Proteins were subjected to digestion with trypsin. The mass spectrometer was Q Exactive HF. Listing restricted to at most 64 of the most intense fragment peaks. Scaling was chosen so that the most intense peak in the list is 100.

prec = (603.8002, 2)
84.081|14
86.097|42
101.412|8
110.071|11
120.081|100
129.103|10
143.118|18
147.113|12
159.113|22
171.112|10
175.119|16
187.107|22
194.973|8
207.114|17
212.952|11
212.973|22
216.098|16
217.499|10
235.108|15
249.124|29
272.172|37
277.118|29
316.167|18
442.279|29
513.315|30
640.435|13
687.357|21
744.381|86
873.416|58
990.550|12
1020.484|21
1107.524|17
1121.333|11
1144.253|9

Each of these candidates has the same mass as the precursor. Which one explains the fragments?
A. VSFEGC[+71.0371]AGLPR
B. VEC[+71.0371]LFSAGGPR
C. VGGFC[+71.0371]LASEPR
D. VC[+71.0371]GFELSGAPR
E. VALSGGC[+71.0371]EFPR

VSFEGC[+71.0371]AGLPR, candidate A.

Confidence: secure, 99%
Fragment assignments: 86.097 -> immonium L/I, 120.081 -> immonium F, 143.118 -> int(GL-CO), 159.113 -> a(2)+, 171.112 -> int(GL), 175.119 -> y(1)+, 187.107 -> b(2)+, 207.114 -> int(SF-CO), 235.108 -> int(SF), 249.124 -> int(FE-CO), 272.172 -> y(2)+, 277.118 -> int(FE), 316.167 -> b(3)-H2O+, 442.279 -> y(4)+, 513.315 -> y(5)+, 687.357 -> y(6)+, 744.381 -> y(7)+, 873.416 -> y(8)+, 1020.484 -> y(9)+, 1107.524 -> y(10)+